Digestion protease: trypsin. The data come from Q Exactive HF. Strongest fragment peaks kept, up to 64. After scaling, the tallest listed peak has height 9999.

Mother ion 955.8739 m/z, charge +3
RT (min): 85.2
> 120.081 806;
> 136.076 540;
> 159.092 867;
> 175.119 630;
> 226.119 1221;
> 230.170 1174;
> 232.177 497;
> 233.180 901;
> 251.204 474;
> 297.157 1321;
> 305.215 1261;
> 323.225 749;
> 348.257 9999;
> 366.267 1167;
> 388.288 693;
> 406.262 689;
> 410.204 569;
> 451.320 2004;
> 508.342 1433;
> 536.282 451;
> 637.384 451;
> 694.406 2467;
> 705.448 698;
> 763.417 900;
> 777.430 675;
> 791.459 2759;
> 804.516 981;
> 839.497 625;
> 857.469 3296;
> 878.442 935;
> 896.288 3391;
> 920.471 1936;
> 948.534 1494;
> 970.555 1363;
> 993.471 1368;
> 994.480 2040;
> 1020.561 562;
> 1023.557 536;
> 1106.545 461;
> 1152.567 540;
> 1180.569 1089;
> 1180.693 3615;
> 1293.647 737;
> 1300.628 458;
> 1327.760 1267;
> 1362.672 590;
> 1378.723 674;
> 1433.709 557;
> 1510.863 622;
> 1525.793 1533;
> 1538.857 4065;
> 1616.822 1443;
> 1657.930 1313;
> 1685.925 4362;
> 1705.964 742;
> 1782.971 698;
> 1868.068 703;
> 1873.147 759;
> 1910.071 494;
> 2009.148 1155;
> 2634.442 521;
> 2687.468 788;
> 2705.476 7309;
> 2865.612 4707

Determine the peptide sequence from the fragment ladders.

Converting the precursor at m/z 955.8739 (3+) to neutral mass gives 2864.600 Da.

Start at 19.018 (water plus a proton) and follow the y series from the C-terminus:
y1 451.320: +432.302 = K(+304.21)
y2 508.342: +57.022 = G
y3 637.384: +129.042 = E
y4 694.406: +57.022 = G
y5 857.469: +163.063 = Y
y6 970.555: +113.086 = L/I
y8 1180.693: +210.138 = maybe L/I + P; order not shown
y9 1327.760: +147.067 = F
y11 1873.147: +545.387 = maybe K(+304.21) + L/I; order not shown
The whole peptide (MH+) lies 992.46 above the last y ion, matching an unassigned stretch

Series: b; read from: N-terminus; start: a proton (1.007):
b1 406.262: +405.255 = T with the terminal +304.21
b ion 763.417: +357.155 = an unassigned stretch
b ion 878.442: +115.025 = D
b ion 993.471: +115.029 = D
b ion 1106.545: +113.074 = L/I
b ion 1538.857: +432.312 = K(+304.21)
b ion 1685.925: +147.068 = F
b ion 1782.971: +97.046 = P
b ion 2009.148: +226.177 = a mass that would fit L/I + L/I

Joining the ladders at b 1782.971 and y 970.555: 113.09 = L/I

These singly charged ions give only part of the sequence: [+304.2071]-T<357.155>DDLK[+304.2071]FPLLYGEGK[+304.2071]. L is written for L/I.

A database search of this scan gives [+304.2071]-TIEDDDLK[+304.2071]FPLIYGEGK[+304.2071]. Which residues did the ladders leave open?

IED accounts for the 357.155 gap (calc. 357.154).
Calculated mass 2864.599 Da; observed 2864.600 Da.

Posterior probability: 99%
Assigned peaks: precursor 2865.61, b9 1685.93, b8 1538.86, y8 1180.69, y5 857.47, y4 694.41, y1 451.32, b11^2 948.53, y2 508.34, b6 993.47, y6 970.56, a9 1657.93, y9 1327.76, cleaved tag 305.22, b12 2009.15, b5 878.44, b4 763.42, imm. F 120.08, y11 1873.15, b10 1782.97, b1 406.26, a8 1510.86, imm. Y 136.08, b7 1106.55, y3 637.38